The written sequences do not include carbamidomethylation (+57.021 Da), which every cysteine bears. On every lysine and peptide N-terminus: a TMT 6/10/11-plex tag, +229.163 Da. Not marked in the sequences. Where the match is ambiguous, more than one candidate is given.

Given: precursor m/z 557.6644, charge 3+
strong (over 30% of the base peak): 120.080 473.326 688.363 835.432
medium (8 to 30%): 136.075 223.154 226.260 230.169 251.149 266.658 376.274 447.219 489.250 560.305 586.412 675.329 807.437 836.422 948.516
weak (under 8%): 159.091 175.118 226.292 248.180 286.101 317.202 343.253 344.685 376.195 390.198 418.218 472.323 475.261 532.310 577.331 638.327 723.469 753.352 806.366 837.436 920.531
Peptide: CGIQFLHLPK
Est. probability: 99%
Competing matches: n/a
Modifications: only the fixed ones; Precursor error: -1.8 ppm; Intensity explained: 71%; Backbone bonds with an ion: 9 of 9; Organism: Homo sapiens; Residues whose order the peaks leave open: none
Assigned peaks:
120.080,F immonium
223.154,int. LH-CO
230.169,tag ion
251.149,int. LH
376.274,y1
390.198,b1
447.219,b2
473.326,y2
532.310,a3
560.305,b3
586.412,y3
688.363,b4
723.469,y4
807.437,a5
835.432,b5
948.516,b6

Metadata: The sample material stems from Homo sapiens. Sample details: strain: SaOS-2; material: osteosarcoma cells; tmt mix: MST4 overexpression and empty vector control, three replicates each. The proteins underwent trypsin digestion. Mass spectrometer Orbitrap Fusion, fragmentation HCD.